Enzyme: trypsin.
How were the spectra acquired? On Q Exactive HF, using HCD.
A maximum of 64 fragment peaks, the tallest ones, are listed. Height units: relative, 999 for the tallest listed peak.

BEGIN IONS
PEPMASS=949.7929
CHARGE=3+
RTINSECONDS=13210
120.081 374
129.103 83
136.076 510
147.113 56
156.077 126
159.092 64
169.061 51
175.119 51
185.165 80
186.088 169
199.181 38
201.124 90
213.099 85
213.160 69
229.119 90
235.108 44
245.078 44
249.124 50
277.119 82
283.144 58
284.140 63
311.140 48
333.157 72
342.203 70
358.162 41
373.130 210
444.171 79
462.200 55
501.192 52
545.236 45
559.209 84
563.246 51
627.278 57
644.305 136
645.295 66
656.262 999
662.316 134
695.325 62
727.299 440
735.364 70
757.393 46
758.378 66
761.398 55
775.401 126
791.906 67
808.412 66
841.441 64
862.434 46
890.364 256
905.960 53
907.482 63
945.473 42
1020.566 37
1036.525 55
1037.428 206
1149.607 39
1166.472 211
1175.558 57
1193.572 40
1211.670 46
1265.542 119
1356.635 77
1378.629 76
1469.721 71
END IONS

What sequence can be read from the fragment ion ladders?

Since the precursor at m/z 949.7929 has charge 3+, its neutral mass is 2846.357 Da.

y ladder (C-terminus first), start = water + proton (19.018):
y1 156.077: +137.059 = H
y2 213.099: +57.022 = G
y3 373.130: +160.031 = C(+57.02)
y4 559.209: +186.079 = W
y5 656.262: +97.053 = P
y6 727.299: +71.037 = A
y7 890.364: +163.065 = Y
y8 1037.428: +147.064 = F
y9 1166.472: +129.044 = E
y10 1265.542: +99.070 = V
y11 1378.629: +113.087 = L/I
Last y ion to MH+: 1468.74 = a gap (residues unknown)

The b ladder begins at 1.007 (a proton) and is read from the N-terminus:
b2 186.088: +185.081 = a gap that could be A + N, or G + Q
b3 333.157: +147.069 = F
b4 462.200: +129.043 = E
b5 563.246: +101.046 = T
b6 662.316: +99.070 = V
b7 775.401: +113.085 = L/I
b8 862.434: +87.033 = S
b ion 1193.572: +331.138 = a gap (residues unknown)
b ion 1356.635: +163.063 = Y
b ion 1469.721: +113.086 = L/I

Combined: [185.081]FETVLS[331.138]YLLVEFYAPWC[Carbamidomethyl]GH. These steps give only the mass of each gap. L is written for L/I.

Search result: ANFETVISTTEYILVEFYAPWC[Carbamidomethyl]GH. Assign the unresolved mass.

185.081: AN, 185.080 by calculation
331.138: TTE, 331.138 by calculation
Whole peptide: calculated 2846.326 Da, measured 2846.357.

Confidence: 99%
Matched peaks:
  656.262 y5
  136.076 Y immonium
  727.299 y6
  120.081 F immonium
  890.364 y7
  1166.472 y9
  373.130 y3
  1037.428 y8
  186.088 b2
  644.305 b6-H2O
  662.316 b6
  156.077 y1
  775.401 b7
  1265.542 y10
  229.119 internal-VE
  201.124 internal-TV
  213.099 y2
  559.209 y4
  277.119 internal-FE
  185.165 internal-VI-CO
  444.171 internal-PWC[Carbamidomethyl]
  1356.635 b12
  1378.629 y11
  333.157 b3
  1469.721 b13
  342.203 internal-LVE
  213.160 internal-VI
  645.295 b6-NH3
  758.378 b7-NH3
  159.092 W immonium
  284.140 internal-PW
  283.144 internal-FY-CO
  1175.558 b11-H2O
  462.200 b4
  501.192 internal-PWC[Carbamidomethyl]G
  563.246 b5
  169.061 b2-NH3
  249.124 internal-FE-CO
  311.140 internal-FY
  862.434 b8
  757.393 b7-H2O
  545.236 b5-H2O
  235.108 internal-YA
  945.473 b9-H2O
  1193.572 b11